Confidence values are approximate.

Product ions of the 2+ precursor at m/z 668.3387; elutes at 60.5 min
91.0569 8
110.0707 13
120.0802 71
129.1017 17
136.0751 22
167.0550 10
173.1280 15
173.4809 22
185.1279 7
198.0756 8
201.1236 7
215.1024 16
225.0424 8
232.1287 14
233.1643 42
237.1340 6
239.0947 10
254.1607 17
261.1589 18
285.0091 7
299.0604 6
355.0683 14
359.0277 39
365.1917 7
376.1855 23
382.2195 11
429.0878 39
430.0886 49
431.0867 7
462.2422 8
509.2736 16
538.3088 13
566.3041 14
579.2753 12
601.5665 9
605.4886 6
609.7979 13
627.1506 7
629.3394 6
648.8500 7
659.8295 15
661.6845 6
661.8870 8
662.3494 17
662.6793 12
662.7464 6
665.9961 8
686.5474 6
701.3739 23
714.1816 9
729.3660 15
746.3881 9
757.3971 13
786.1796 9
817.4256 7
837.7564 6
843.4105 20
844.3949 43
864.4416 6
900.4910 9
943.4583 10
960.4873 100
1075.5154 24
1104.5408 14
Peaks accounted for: 120.0802 imm. F, 136.0751 imm. Y, 215.1024 y2-NH3, 232.1287 y2, 233.1643 a2, 254.1607 int(PR), 261.1589 b2, 376.1855 b3, 382.2195 int(PRQ), 462.2422 b8-H2O++, 566.3041 int(PRQPS), 579.2753 y5, 609.7979 b10++, 629.3394 b5, 659.8295 precursor-NH3++, 729.3660 int(PRQPSY), 757.3971 b6, 943.4583 y8-NH3, 960.4873 y8, 1075.5154 y9, 1104.5408 b9
Best hit: FLDPRQPSYNV 0.99
Modifications: none; Formula: C61H90N16O18; Calculated mass: 1334.6619 Da; Precursor mass error: +0.7 ppm; Intensity explained: 46%; Bond coverage: 6 of 10; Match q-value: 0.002

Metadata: The sample originates from Homo sapiens. The peptides under study were measured in the absence of a protease digestion step. Tandem mass spectra were obtained on Orbitrap Fusion by means of HCD fragmentation.